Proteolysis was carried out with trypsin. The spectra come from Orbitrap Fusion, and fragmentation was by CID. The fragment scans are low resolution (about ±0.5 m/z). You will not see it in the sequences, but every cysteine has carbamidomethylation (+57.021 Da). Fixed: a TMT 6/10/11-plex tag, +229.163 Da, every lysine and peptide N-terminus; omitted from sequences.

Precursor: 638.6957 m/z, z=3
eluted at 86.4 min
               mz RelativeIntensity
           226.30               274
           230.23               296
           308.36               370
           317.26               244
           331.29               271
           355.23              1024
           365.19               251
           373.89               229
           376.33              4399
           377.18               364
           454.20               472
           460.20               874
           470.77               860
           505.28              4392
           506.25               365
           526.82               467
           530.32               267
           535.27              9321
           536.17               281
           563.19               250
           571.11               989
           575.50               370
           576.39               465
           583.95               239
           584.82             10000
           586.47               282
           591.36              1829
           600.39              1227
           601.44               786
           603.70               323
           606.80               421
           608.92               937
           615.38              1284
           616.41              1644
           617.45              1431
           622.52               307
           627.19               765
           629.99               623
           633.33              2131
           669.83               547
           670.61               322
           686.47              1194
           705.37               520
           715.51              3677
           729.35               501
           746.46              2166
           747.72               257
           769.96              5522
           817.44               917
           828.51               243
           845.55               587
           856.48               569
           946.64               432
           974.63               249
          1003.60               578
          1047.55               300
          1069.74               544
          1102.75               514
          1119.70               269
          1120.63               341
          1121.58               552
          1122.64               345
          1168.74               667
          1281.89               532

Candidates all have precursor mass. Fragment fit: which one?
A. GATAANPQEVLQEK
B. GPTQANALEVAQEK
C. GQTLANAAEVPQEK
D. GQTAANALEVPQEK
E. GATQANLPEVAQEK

Candidate A: GATAANPQEVLQEK. Series b and y, matched ions: 16 for A, 7 for B, 5 for C, 6 for D and 5 for E.

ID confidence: firm
Fragment annotation:
* 317.26 = y3++
* 373.89 = y4++
* 376.33 = y1
* 377.18 = y1 isotope
* 470.77 = b8++
* 505.28 = y2
* 506.25 = y2 isotope
* 530.32 = b4
* 535.27 = b9++
* 584.82 = b10++
* 591.36 = y8-H2O++
* 600.39 = y8++
* 615.38 = y3-H2O
* 616.41 = y3-NH3
* 633.33 = y3
* 705.37 = b12++
* 715.51 = b6
* 746.46 = y4
* 769.96 = b13++
* 828.51 = y5-NH3
* 845.55 = y5
* 974.63 = y6
* 1069.74 = b9
* 1102.75 = y7
* 1168.74 = b10
* 1281.89 = b11